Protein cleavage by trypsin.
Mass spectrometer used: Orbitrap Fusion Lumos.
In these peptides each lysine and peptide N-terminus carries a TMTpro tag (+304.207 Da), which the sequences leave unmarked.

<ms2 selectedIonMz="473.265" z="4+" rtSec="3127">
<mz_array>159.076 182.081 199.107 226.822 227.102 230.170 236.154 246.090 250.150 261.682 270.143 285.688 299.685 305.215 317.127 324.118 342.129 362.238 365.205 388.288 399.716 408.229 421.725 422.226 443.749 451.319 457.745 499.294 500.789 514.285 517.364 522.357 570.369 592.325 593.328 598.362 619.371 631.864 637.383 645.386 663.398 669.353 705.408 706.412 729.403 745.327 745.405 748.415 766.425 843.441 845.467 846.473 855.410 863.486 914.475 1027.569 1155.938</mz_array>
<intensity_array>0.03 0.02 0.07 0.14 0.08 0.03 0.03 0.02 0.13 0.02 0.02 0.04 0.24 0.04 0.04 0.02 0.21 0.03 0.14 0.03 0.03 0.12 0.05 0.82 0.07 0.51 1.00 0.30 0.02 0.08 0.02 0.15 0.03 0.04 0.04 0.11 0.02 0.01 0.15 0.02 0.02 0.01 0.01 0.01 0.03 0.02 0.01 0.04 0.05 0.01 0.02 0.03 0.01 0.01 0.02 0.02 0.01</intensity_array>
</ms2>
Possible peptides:
  GHVMNALPEDAK [99%]
Monoisotopic mass: 1889.0326 Da
Share of listed intensity explained: 83%
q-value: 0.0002
Precursor neutral mass: 1889.031 Da
Order not fixed by the main ion series: none
Marked peaks: b6++ at 457.745, b5++ at 422.226, y1 at 451.319, b2 at 499.294, b3++ at 299.685, int PED at 342.129, y3 at 637.383, y2 at 522.357, b4++ at 365.205, b2++ at 250.150, b3 at 598.362, int PE at 227.102, b7++ at 514.285, int PE-CO at 199.107, y4 at 766.425, whole tag at 305.215, int MNA at 317.127, y4-H2O at 748.415, b1 at 362.238, a3 at 570.369, b4 at 729.403, int PED-H2O at 324.118, y3-H2O at 619.371, b7 at 1027.569, b6 at 914.475, y2++ at 261.682, y5-H2O at 845.467, int MN at 246.090, b5 at 843.441, y5 at 863.486